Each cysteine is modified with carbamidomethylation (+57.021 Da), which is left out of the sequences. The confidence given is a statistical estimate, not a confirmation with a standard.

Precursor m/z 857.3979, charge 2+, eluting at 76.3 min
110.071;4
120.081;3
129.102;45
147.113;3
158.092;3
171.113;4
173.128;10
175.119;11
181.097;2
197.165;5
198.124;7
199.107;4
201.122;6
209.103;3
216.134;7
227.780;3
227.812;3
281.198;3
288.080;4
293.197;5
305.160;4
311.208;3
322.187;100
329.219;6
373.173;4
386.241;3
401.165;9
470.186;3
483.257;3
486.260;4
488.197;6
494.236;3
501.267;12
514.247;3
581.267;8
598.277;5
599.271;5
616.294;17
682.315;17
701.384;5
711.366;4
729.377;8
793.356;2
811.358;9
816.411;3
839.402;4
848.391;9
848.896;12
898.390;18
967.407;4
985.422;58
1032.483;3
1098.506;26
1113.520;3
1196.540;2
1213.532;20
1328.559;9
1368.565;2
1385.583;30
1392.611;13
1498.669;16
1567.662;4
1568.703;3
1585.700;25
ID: KSLGDDISSETSGDFR (99%)
Mods: none | Chemical formula: C70H112N20O30 | Calculated monoisotopic mass: 1712.7853 Da | Error: -2.4 ppm | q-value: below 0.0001 | Protein match: Annexin A3 (Anxa3, O35639) | Residues: 138-153 | Protein's organism: Mus musculus | Order not shown by the fragments: G13-D14
Explained peaks:
120.08  imm F
158.09  y1-NH3
171.11  internal LG
173.13  internal SL-CO
175.12  y1
198.12  b2-H2O
199.11  b2-NH3
201.12  internal SL
216.13  b2
288.08  internal GDD
305.16  y2-NH3
311.21  b3-H2O
322.19  y2
329.22  b3
373.17  internal SLGD
386.24  b4
401.17  internal LGDD
483.26  b5-H2O
494.24  y4
501.27  b5
581.27  y5
598.28  b6-H2O
599.27  b6-NH3
616.29  b6
682.32  y6
701.38  a7
711.37  b7-H2O
729.38  b7
793.36  y15^2
811.36  y7
816.41  b8
848.39  p-H2O^2
848.90  p-H2O^2 iso1
898.39  y8
967.41  y9-H2O
985.42  y9
1032.48  b10
1098.51  y10
1213.53  y11
1328.56  y12
1368.57  y13-NH3
1385.58  y13
1392.61  b14
1498.67  y14
1585.70  y15

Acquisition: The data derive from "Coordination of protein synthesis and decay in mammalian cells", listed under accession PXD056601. Organism: Mus musculus. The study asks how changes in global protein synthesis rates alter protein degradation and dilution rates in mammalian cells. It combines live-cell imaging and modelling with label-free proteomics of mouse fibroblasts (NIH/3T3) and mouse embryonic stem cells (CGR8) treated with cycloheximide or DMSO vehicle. The protein sample was treated with trypsin for digestion. Instrument: Orbitrap Exploris 480; fragmentation: HCD.